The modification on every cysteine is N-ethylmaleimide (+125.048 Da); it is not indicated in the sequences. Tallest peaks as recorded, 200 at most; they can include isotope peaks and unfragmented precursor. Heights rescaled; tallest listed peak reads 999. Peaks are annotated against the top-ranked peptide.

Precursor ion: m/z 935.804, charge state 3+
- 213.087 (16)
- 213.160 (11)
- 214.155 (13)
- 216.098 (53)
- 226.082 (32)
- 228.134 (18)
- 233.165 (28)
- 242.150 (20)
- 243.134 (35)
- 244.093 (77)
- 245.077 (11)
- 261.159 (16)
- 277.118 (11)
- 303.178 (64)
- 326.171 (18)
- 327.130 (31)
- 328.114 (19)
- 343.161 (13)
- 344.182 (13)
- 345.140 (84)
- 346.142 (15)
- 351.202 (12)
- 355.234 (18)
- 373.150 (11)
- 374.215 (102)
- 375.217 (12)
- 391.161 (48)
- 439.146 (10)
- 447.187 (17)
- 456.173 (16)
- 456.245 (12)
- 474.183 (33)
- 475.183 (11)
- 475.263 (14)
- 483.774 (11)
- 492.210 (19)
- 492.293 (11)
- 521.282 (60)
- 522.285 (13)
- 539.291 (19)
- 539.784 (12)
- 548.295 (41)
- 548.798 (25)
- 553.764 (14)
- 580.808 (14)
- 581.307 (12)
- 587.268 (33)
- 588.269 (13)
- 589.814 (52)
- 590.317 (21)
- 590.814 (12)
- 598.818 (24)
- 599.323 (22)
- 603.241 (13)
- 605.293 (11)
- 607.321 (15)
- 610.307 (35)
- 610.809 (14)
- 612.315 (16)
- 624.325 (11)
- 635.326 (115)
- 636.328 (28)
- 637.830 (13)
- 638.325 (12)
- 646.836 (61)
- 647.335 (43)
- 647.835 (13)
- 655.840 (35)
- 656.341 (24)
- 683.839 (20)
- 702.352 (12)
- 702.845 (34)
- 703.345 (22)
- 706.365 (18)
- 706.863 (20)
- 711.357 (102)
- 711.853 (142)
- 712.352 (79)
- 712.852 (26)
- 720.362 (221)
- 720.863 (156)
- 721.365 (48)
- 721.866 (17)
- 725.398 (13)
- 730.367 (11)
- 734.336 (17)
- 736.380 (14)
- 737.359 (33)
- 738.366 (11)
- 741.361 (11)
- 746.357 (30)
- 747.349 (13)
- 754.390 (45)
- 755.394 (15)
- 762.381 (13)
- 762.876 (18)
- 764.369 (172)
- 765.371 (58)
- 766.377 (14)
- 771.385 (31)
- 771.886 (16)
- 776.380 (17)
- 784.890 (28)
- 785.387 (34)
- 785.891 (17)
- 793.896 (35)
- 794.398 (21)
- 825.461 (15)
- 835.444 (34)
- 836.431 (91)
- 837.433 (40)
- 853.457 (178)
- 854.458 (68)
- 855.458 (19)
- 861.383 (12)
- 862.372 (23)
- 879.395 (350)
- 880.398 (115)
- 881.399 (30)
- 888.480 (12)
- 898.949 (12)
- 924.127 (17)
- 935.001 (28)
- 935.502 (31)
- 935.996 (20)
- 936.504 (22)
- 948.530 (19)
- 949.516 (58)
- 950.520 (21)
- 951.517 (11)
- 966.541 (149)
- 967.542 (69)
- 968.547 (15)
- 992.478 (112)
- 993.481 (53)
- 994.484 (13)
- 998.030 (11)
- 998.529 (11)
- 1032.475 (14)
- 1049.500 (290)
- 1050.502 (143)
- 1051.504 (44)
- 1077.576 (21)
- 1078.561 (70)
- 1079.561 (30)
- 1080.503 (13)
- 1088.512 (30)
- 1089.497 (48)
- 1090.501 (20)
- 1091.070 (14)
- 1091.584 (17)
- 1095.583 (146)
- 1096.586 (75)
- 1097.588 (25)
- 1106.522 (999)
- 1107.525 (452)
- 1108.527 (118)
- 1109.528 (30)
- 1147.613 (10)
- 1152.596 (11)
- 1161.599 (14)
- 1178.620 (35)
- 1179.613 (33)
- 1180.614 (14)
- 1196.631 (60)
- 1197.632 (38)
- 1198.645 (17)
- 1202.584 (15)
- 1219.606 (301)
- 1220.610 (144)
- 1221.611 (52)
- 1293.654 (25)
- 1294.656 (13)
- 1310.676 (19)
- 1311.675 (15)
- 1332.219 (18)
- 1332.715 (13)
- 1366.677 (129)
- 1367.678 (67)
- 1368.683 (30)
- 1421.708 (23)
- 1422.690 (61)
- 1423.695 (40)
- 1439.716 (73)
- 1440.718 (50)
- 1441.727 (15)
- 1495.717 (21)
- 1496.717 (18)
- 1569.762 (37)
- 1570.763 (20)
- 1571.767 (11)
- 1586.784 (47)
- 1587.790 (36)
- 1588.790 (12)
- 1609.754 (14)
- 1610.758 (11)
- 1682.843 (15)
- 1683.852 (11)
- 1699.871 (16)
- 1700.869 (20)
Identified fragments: 1106.522: y10; 1107.525: y10 isotope; 879.395: y7; 1219.606: y11; 1049.500: y9; 720.362: b12^2; 853.457: b7; 764.369: y6; 720.863: b12^2 isotope; 966.541: b8; 1095.583: b9; 1220.610: y11 isotope; 1050.502: y9 isotope; 711.853: b12-NH3^2; 1366.677: y12; 1108.527: y10 2nd isotope; 880.398: y7 isotope; 635.326: y5; 992.478: y8; 711.357: b12-H2O^2; 374.215: y3; 836.431: b7-NH3; 345.140: int. ETN; 712.352: b12-NH3^2 isotope; 244.093: int. NE; 1096.586: b9 isotope; 1439.716: b12; 1078.561: b9-NH3; 967.542: b8 isotope; 854.458: b7 isotope; 1367.678: y12 isotope; 303.178: y2; 1422.690: b12-NH3; 646.836: b11-H2O^2; 521.282: y4; 1196.631: b10; 765.371: y6 isotope; 949.516: b8-NH3; 216.098: int. TN; 993.481: y8 isotope; 589.814: b10-H2O^2; 1221.611: y11 2nd isotope; 1440.718: b12 isotope; 721.365: b12^2 2nd isotope; 391.161: int. NEF; 1089.497: y10-NH3; 1586.784: b13; 754.390: b6; 1051.504: y9 2nd isotope; 647.335: b11-H2O^2 isotope; 548.295: b9^2; 1423.695: b12-NH3 isotope; 837.433: b7-NH3 isotope; 1197.632: b10 isotope; 1569.762: b13-NH3; 1587.790: b13 isotope; 793.896: b13^2; 655.840: b11^2; 243.134: int. LE; 1178.620: b10-H2O; 610.307: y11^2; 785.387: b13-NH3^2; 835.444: b7-H2O; 737.359: b6-NH3; 474.183: int. ETNE; 226.082: int. NE-H2O; 327.130: int. ETN-H2O; 881.399: y7 2nd isotope; 1079.561: b9-NH3 isotope; 1109.528: y10 3rd isotope; 746.357: y6-H2O; 1368.683: y12 2nd isotope; 1088.512: y10-H2O; 784.890: b13-H2O^2; 233.165: int. FL-CO; 636.328: y5 isotope; 712.852: b12-NH3^2 2nd isotope; 1293.654: b11-NH3; 548.798: b9^2 isotope; 1097.588: b9 2nd isotope; 656.341: b11^2 isotope; 598.818: b10^2; 862.372: y7-NH3; 1421.708: b12-H2O; 599.323: b10^2 isotope; 950.520: b8-NH3 isotope; 1495.717: y13; 1077.576: b9-H2O; 794.398: b13^2 isotope; 590.317: b10-H2O^2 isotope; 683.839: y12^2; 1700.869: b14 isotope; 1090.501: y10-NH3 isotope; 242.150: b2; 1570.763: b13-NH3 isotope; 1310.676: b11; 855.458: b7 2nd isotope; 948.530: b8-H2O; 539.291: b9-H2O^2; 492.210: int. TNEF; 326.171: int. LET-H2O; 228.134: int. LGG; 1496.717: y13 isotope; 355.234: b3; 785.891: b13-NH3^2 isotope; 1198.645: b10 2nd isotope; 721.866: b12^2 3rd isotope; 1699.871: b14; 261.159: int. FL; 607.321: b5; 1441.727: b12 2nd isotope; 1202.584: y11-NH3; 1311.675: b11 isotope; 755.394: b6 isotope; 825.461: a7; 346.142: int. ETN isotope; 1682.843: b14-NH3; 968.547: b8 2nd isotope; 610.809: y11^2 isotope; 1609.754: y14; 553.764: y10^2; 736.380: b6-H2O; 1032.475: y9-NH3; 475.263: b4-NH3; 766.377: y6 2nd isotope; 214.155: a2; 994.484: y8 2nd isotope; 522.285: y4 isotope; 647.835: b11-H2O^2 2nd isotope; 747.349: y6-NH3; 1294.656: b11-NH3 isotope; 343.161: int. GGLD; 344.182: int. LET; 375.217: y3 isotope; 590.814: b10-H2O^2 2nd isotope; 1588.790: b13 2nd isotope; 861.383: y7-H2O; 898.949: b16-NH3^2; 539.784: b9-NH3^2; 492.293: b4; 1683.852: b14-NH3 isotope; 373.150: int. NEF-H2O; 951.517: b8-NH3 2nd isotope; 475.183: int. ETNE isotope; 738.366: b6-NH3 isotope; 213.160: int. VL; 1571.767: b13-NH3 2nd isotope; 277.118: int. EF; 245.077: int. DE; 483.774: b8^2; 1610.758: y14 isotope
Peptide call: QLLHDFVLETNEFLGGLDENFAQR
Match confidence: 99%
Other contenders: none found
Molecular formula: C126H189N33O40
Calculated mass: 2804.3770 Da
Matched intensity: 91%
Bonds covered: 21 of 23
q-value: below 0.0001
Source protein: C11.1, isoform A (c11.1, Q9W350)
Position in protein: 654-677

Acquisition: Sample organism: Drosophila melanogaster. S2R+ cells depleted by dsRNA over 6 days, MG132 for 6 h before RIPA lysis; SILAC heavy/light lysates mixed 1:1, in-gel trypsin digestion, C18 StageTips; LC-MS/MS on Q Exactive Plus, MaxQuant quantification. Sample details: strain: S2R+; material: cells; genotype: control knockdown (lacZ dsRNA). Digested with trypsin. These are HCD spectra acquired on Q Exactive Plus.